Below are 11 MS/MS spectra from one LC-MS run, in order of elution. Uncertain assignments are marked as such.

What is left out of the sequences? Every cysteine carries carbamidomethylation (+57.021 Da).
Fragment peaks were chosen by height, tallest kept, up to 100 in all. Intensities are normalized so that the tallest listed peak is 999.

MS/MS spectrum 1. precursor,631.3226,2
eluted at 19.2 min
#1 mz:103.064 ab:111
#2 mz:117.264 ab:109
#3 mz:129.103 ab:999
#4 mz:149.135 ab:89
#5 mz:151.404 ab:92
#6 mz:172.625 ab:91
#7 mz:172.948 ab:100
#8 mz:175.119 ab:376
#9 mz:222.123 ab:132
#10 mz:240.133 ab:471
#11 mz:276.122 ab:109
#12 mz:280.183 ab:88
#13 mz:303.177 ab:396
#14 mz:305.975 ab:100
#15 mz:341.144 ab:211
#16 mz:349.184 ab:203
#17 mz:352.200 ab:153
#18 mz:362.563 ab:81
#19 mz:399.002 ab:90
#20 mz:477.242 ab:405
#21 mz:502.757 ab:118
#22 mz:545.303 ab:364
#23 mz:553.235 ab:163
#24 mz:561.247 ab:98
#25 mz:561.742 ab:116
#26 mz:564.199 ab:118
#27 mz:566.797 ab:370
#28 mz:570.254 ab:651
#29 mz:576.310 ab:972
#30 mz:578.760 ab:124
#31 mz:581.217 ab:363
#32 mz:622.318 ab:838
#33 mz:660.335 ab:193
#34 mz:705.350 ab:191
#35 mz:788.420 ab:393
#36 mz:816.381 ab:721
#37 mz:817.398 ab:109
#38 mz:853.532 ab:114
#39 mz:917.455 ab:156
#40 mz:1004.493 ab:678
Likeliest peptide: EKSEKDLEQR, probability 99%
Chemical formula: C51H88N16O21
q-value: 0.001
Taxon: Homo sapiens
Measured neutral mass: 1260.631 Da
Labelled peaks:
m/z 175.119: y1
m/z 303.177: y2
m/z 545.303: y4
m/z 660.335: y5
m/z 788.420: y6
m/z 917.455: y7
m/z 1004.493: y8
m/z 502.757: y8^2
m/z 566.797: y9^2
m/z 240.133: b2-H2O
m/z 622.318: precursor-H2O^2

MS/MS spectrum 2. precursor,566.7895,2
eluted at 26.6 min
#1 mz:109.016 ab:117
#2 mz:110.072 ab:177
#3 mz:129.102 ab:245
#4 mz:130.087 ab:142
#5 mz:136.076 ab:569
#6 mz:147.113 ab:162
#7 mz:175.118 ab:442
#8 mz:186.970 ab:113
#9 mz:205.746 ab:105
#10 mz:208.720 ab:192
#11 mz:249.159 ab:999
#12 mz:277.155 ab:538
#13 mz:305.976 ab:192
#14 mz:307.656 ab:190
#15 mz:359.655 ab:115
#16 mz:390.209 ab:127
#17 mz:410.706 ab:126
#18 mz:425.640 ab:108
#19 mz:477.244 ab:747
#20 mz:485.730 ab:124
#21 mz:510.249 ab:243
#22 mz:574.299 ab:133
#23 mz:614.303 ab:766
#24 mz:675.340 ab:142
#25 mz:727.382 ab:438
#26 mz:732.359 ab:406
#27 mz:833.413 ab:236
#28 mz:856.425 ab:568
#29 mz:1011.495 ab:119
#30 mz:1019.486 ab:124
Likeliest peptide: LYELHSSQR, probability 99%
Chemical formula: C49H77N15O16
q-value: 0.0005
Taxon: Homo sapiens
Measured neutral mass: 1131.564 Da
Labelled peaks:
m/z 175.118: y1
m/z 390.209: y3
m/z 477.244: y4
m/z 614.303: y5
m/z 307.656: y5^2
m/z 727.382: y6
m/z 856.425: y7
m/z 1019.486: y8
m/z 510.249: y8^2
m/z 277.155: b2
m/z 249.159: a2
m/z 110.072: immonium H
m/z 136.076: immonium Y

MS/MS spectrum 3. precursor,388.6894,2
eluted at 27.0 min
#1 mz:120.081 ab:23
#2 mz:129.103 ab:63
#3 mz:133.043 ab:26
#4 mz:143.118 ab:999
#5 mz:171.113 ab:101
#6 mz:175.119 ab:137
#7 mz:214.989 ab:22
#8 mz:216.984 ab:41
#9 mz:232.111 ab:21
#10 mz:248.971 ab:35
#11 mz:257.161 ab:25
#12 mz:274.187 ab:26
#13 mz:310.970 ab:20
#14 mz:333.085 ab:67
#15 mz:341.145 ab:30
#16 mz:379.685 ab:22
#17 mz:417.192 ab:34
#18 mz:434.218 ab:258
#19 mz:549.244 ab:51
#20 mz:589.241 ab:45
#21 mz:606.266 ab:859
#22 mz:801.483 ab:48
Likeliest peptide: GIGDCVR, probability 99%
Chemical formula: C30H53N11O11S
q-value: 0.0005
Taxon: Homo sapiens
Measured neutral mass: 775.364 Da
Labelled peaks:
m/z 175.119: y1
m/z 274.187: y2
m/z 434.218: y3
m/z 549.244: y4
m/z 606.266: y5
m/z 171.113: b2
m/z 257.161: y2-NH3
m/z 417.192: y3-NH3
m/z 589.241: y5-NH3
m/z 143.118: a2
m/z 379.685: precursor-H2O^2
m/z 333.085: internal GDC
m/z 133.043: immonium C(cam)

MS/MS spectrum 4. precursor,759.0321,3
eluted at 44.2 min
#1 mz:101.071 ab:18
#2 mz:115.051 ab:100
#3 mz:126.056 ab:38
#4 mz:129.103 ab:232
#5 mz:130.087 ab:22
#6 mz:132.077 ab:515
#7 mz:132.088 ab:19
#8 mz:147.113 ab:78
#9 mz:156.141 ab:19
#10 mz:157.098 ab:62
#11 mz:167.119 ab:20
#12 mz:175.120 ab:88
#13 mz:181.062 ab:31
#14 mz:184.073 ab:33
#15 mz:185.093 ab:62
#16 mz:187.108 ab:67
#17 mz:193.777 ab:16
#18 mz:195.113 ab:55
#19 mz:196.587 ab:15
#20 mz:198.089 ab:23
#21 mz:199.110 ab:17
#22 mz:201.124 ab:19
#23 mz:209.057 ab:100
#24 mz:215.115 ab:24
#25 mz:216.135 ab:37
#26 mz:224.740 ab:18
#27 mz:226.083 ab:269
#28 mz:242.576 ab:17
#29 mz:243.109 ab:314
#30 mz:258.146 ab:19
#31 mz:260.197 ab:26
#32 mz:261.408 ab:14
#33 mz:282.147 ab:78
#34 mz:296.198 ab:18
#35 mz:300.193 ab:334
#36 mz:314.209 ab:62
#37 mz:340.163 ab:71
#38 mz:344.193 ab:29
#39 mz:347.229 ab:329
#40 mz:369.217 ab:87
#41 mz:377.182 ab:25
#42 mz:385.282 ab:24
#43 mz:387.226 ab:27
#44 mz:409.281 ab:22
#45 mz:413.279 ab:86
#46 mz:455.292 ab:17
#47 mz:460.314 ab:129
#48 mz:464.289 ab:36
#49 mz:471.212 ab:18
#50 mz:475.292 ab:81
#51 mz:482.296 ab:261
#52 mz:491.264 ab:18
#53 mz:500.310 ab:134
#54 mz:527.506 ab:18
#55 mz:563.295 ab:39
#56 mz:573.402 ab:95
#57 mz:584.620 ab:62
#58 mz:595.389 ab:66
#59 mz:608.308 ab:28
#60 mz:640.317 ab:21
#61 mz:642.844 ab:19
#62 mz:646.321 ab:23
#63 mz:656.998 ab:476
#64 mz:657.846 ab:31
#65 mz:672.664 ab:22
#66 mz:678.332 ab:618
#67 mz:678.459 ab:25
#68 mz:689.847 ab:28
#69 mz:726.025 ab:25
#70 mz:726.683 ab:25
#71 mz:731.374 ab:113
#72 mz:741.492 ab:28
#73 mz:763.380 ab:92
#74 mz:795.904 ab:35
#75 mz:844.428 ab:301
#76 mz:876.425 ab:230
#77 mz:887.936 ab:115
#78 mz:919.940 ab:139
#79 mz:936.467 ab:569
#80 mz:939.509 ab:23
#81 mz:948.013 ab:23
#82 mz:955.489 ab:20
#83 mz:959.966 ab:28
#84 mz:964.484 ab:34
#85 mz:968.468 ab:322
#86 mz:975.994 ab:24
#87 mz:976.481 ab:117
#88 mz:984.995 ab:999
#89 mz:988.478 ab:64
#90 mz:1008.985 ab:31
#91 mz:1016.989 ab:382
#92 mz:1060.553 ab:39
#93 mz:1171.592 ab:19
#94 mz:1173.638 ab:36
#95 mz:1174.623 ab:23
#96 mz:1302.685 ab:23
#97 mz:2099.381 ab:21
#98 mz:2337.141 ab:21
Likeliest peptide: NQPPSPEFVARPVGVCSM(ox)MR, probability 50% / NQPPSPEFVARPVGVCSMM(ox)R, probability 40%
Too few site-determining ions to place the modification firmly.
Taxon: Homo sapiens
Measured neutral mass: 2274.074 Da
Labelled peaks (first sequence):
m/z 175.120: y1
m/z 640.317: y11^2
m/z 689.847: y12^2
m/z 763.380: y13^2
m/z 876.425: y15^2
m/z 919.940: y16^2
m/z 968.468: y17^2
m/z 1016.989: y18^2
m/z 678.332: y18^3
m/z 243.109: b2
m/z 340.163: b3
m/z 988.478: y9-CH4SO
m/z 608.308: y11-CH4SO^2
m/z 657.846: y12-CH4SO^2
m/z 731.374: y13-CH4SO^2
m/z 844.428: y15-CH4SO^2
m/z 936.467: y17-CH4SO^2
m/z 959.966: y17-NH3^2
m/z 984.995: y18-CH4SO^2
m/z 226.083: b2-NH3
m/z 215.115: a2
m/z 282.147: internal PPS
m/z 101.071: immonium Q

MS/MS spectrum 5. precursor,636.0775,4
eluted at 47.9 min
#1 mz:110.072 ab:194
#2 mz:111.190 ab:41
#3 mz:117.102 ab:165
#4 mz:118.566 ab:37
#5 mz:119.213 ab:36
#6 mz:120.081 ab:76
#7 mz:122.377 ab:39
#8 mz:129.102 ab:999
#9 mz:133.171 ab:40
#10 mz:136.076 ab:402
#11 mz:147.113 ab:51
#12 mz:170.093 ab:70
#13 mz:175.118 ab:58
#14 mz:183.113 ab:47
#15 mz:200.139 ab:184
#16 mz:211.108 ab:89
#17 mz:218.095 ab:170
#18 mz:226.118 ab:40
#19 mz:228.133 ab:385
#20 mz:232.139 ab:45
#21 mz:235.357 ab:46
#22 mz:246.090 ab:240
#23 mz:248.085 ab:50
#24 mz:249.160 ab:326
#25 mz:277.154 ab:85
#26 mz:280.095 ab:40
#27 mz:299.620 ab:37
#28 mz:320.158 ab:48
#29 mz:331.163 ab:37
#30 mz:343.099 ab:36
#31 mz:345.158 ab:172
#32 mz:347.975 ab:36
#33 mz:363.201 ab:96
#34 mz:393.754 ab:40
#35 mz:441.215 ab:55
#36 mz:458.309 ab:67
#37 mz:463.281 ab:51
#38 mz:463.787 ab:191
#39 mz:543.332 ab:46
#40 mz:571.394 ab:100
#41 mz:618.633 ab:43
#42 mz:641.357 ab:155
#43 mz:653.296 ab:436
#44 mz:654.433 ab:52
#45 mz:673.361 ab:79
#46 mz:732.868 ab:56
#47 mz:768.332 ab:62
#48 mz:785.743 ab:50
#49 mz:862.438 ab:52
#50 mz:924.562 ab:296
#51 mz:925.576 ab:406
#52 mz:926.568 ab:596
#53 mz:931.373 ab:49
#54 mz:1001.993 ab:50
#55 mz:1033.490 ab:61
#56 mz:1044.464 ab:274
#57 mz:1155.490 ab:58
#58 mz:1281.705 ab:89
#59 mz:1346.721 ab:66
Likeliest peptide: AKYIYDSAFHPDTGEKM(ox)ILIGR, probability 90%
Chemical formula: C115H177N29O34S
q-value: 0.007
Taxon: Homo sapiens
Measured neutral mass: 2540.281 Da
Labelled peaks:
m/z 175.118: y1
m/z 232.139: y2
m/z 458.309: y4
m/z 571.394: y5
m/z 673.361: y12^2
m/z 1033.490: y18^2
m/z 200.139: b2
m/z 363.201: b3
m/z 654.433: y6-CH4SO
m/z 641.357: y12-CH4SO^2
m/z 183.113: b2-NH3
m/z 110.072: immonium H
m/z 120.081: immonium F
m/z 136.076: immonium Y

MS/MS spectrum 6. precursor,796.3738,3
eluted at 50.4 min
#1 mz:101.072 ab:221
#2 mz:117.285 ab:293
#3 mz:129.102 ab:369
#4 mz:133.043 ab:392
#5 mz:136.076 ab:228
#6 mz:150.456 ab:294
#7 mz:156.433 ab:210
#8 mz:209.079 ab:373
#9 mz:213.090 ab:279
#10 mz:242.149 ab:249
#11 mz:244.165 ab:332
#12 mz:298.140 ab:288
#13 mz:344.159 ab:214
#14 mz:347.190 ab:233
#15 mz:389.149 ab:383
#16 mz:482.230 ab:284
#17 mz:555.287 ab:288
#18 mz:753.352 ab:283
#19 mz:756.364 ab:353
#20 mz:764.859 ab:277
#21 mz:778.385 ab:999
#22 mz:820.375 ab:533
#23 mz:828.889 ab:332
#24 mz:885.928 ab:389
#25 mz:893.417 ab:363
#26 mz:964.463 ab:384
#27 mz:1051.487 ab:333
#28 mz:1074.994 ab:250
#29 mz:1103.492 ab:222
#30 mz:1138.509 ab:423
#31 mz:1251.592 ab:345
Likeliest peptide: LDCASAIQNYLSGTHGGSPGPER, probability 90%
Chemical formula: C99H155N31O36S
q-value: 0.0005
Taxon: Homo sapiens
Measured neutral mass: 2386.100 Da
Labelled peaks:
m/z 555.287: y5
m/z 756.364: y8
m/z 893.417: y9
m/z 1051.487: y11
m/z 1138.509: y12
m/z 1251.592: y13
m/z 764.859: y15^2
m/z 828.889: y16^2
m/z 964.463: y19^2
m/z 389.149: b3
m/z 820.375: y16-NH3^2
m/z 242.149: internal IQ
m/z 101.072: immonium Q
m/z 133.043: immonium C(cam)
m/z 136.076: immonium Y

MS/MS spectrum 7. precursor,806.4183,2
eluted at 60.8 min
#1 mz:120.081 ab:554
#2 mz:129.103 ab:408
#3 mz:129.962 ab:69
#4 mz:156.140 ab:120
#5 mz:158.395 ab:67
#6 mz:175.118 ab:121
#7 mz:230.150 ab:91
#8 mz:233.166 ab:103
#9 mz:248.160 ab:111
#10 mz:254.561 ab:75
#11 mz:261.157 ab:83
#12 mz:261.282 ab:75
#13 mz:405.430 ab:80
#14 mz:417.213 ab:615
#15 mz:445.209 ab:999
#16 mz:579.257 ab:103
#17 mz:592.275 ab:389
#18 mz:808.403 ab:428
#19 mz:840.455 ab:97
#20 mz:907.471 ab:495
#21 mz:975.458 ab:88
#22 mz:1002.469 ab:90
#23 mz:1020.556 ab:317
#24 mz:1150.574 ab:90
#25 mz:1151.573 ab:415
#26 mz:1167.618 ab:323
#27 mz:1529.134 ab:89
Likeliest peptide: (pyro)-QSFVFIVTKDSETK, probability 90%
Chemical formula: C74H114N16O24
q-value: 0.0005
Taxon: Homo sapiens
Measured neutral mass: 1610.822 Da
Labelled peaks:
m/z 248.160: y2
m/z 579.257: y5
m/z 808.403: y7
m/z 907.471: y8
m/z 1020.556: y9
m/z 1167.618: y10
m/z 445.209: b4
m/z 592.275: b5
m/z 129.103: y1-H2O
m/z 230.150: y2-H2O
m/z 417.213: a4
m/z 233.166: internal FI-CO
m/z 261.157: internal FI
m/z 120.081: immonium F

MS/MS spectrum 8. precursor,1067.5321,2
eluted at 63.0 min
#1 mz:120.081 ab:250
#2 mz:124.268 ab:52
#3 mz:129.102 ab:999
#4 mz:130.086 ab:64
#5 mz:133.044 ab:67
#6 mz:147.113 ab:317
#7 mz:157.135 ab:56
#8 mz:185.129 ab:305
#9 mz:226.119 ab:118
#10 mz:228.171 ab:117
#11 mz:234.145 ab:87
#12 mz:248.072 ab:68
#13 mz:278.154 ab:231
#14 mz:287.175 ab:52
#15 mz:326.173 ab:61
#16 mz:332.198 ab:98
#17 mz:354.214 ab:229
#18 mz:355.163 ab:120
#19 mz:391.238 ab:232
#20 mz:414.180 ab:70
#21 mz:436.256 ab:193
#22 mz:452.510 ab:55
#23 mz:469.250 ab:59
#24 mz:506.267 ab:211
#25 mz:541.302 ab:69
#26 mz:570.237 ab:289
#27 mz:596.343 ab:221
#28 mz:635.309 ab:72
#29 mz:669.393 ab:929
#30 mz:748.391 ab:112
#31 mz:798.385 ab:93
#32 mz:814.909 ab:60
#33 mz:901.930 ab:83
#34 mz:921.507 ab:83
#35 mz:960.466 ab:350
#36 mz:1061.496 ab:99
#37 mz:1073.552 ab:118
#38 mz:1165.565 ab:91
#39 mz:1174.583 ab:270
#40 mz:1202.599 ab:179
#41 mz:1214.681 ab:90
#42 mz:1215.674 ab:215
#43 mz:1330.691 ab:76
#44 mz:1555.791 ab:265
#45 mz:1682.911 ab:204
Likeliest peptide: IAFSCPQKELPDLEDLMK, probability 99%
Chemical formula: C94H152N22O30S2
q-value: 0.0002
Taxon: Homo sapiens
Measured neutral mass: 2133.050 Da
Labelled peaks:
m/z 147.113: y1
m/z 278.154: y2
m/z 391.238: y3
m/z 506.267: y4
m/z 635.309: y5
m/z 748.391: y6
m/z 960.466: y8
m/z 1073.552: y9
m/z 1202.599: y10
m/z 1330.691: y11
m/z 1555.791: y13
m/z 901.930: y15^2
m/z 185.129: b2
m/z 332.198: b3
m/z 1061.496: b9
m/z 1174.583: b10
m/z 814.909: b14^2
m/z 129.102: y1-H2O
m/z 130.086: y1-NH3
m/z 157.135: a2
m/z 226.119: internal PQ
m/z 248.072: internal SC
m/z 326.173: internal LPD
m/z 354.214: internal PQK
m/z 570.237: internal PDLED
m/z 596.343: internal PQKEL
m/z 120.081: immonium F
m/z 133.044: immonium C(cam)

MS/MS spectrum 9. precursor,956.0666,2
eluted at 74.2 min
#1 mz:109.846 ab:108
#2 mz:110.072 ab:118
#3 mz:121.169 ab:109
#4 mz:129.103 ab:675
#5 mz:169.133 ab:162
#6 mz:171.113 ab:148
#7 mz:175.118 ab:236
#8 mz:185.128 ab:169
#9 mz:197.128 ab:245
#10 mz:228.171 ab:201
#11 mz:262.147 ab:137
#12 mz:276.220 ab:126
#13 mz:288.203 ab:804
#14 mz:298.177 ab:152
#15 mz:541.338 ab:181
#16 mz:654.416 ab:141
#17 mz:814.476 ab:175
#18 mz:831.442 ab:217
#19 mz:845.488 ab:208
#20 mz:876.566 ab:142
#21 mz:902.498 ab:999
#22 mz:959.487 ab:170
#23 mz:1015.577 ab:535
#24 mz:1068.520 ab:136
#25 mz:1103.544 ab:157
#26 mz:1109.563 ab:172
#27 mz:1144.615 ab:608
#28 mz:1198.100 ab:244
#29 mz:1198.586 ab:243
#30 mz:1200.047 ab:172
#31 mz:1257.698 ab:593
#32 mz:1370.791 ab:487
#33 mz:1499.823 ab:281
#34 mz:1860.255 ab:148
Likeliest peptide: AIVKELLELGSNVVIASR, probability 99%
Chemical formula: C85H151N23O26
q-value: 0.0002
Taxon: Homo sapiens
Measured neutral mass: 1910.119 Da
Labelled peaks:
m/z 175.118: y1
m/z 262.147: y2
m/z 845.488: y8
m/z 902.498: y9
m/z 1015.577: y10
m/z 1144.615: y11
m/z 1257.698: y12
m/z 1370.791: y13
m/z 1499.823: y14
m/z 814.476: y15^2
m/z 185.128: b2
m/z 541.338: b5
m/z 654.416: b6
m/z 171.113: internal LG
m/z 228.171: internal VK

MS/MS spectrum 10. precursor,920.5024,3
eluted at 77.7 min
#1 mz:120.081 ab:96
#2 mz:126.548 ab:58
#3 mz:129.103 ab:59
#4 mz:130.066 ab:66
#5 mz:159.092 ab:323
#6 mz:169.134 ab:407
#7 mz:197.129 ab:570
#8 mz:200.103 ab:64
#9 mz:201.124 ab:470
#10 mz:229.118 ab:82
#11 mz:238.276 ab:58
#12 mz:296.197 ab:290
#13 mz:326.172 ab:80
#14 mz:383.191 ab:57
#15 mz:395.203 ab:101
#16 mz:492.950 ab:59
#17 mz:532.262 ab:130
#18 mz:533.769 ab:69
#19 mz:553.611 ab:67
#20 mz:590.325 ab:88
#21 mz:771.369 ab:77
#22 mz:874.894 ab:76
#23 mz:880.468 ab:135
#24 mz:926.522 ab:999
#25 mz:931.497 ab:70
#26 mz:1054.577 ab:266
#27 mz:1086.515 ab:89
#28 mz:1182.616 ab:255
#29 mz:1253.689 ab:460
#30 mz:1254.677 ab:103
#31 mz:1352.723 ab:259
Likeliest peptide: DIPVVIDADGLWLVAQQPALIHGYR, probability 90%
Chemical formula: C128H199N33O35
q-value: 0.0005
Taxon: Homo sapiens
Measured neutral mass: 2758.485 Da
Labelled peaks:
m/z 395.203: y3
m/z 532.262: y4
m/z 926.522: y8
m/z 1054.577: y9
m/z 229.118: b2
m/z 326.172: b3
m/z 201.124: a2
m/z 169.134: internal PV-CO
m/z 197.129: internal PV
m/z 200.103: internal AQ
m/z 296.197: internal PVV
m/z 159.092: immonium W

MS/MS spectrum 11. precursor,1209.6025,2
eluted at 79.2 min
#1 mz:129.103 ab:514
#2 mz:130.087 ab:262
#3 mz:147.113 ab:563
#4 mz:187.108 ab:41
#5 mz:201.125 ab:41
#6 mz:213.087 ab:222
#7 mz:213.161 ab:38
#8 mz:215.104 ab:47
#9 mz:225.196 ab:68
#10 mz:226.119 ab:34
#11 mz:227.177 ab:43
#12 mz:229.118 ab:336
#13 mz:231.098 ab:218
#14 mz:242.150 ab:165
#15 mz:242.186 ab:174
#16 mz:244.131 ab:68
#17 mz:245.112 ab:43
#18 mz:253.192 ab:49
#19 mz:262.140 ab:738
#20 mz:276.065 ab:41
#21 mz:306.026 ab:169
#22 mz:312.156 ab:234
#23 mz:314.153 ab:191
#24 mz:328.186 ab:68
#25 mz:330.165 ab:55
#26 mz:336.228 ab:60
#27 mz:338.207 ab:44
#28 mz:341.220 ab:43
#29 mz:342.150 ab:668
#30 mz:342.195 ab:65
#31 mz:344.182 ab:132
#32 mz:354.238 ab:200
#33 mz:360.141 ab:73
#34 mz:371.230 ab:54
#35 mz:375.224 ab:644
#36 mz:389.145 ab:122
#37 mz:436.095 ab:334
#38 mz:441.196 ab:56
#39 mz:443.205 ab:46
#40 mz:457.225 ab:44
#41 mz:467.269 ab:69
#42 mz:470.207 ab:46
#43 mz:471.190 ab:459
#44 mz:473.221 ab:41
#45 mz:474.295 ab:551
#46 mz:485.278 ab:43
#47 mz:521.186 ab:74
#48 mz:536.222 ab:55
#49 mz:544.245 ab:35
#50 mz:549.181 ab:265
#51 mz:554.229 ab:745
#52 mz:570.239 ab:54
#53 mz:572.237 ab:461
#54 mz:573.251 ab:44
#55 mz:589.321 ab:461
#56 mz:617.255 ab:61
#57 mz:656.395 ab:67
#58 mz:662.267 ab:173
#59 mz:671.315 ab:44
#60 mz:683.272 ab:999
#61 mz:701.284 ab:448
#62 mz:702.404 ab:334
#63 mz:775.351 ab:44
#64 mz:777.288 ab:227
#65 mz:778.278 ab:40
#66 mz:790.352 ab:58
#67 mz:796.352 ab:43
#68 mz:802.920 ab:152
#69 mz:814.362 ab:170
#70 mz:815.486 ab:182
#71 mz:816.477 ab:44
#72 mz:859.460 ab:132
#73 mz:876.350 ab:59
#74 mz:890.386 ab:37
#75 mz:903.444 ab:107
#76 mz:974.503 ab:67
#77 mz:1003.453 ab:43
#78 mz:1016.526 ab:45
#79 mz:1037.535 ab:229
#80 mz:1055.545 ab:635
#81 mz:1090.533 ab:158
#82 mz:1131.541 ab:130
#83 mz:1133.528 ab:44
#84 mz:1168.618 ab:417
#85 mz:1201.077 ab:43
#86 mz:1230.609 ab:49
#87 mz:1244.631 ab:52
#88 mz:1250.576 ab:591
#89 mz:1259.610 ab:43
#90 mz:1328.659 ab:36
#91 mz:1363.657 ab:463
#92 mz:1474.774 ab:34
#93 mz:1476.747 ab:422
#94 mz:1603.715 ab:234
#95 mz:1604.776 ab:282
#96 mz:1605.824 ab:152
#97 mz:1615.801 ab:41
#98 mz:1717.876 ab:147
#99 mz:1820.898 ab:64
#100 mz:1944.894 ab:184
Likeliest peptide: (pyro)-QMVETELKLICCDILDVLDK, probability 99%
Chemical formula: C104H176N24O35S3
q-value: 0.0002
Taxon: Homo sapiens
Measured neutral mass: 2417.190 Da
Labelled peaks:
m/z 147.113: y1
m/z 262.140: y2
m/z 375.224: y3
m/z 474.295: y4
m/z 589.321: y5
m/z 702.404: y6
m/z 815.486: y7
m/z 1090.533: y9
m/z 1250.576: y10
m/z 1363.657: y11
m/z 1476.747: y12
m/z 802.920: y13^2
m/z 859.460: y14^2
m/z 974.503: y16^2
m/z 342.150: b3
m/z 471.190: b4
m/z 572.237: b5
m/z 701.284: b6
m/z 814.362: b7
m/z 1055.545: b9
m/z 1168.618: b10
m/z 1328.659: b11
m/z 1603.715: b13
m/z 1944.894: b16
m/z 129.103: y1-H2O
m/z 130.087: y1-NH3
m/z 244.131: y2-H2O
m/z 245.112: y2-NH3
m/z 554.229: b5-H2O
m/z 683.272: b6-H2O
m/z 796.352: b7-H2O
m/z 1037.535: b9-H2O
m/z 314.153: a3
m/z 544.245: a5
m/z 1201.077: precursor-NH3^2
m/z 187.108: internal DV-CO
m/z 201.125: internal VE-CO
m/z 213.087: internal ET-H2O
m/z 213.161: internal VL
m/z 215.104: internal DV
m/z 227.177: internal LI
m/z 229.118: internal VE
m/z 231.098: internal ET
m/z 242.186: internal LK
m/z 276.065: internal CD
m/z 312.156: internal VET-H2O
m/z 328.186: internal LDV
m/z 330.165: internal VET
m/z 344.182: internal TEL
m/z 360.141: internal ETE
m/z 371.230: internal ELK
m/z 436.095: internal CCD
m/z 457.225: internal DILD
m/z 473.221: internal ETEL
m/z 549.181: internal ICCD

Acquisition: Derived from Homo sapiens. Digested with trypsin. The measurements were made on Q Exactive HF.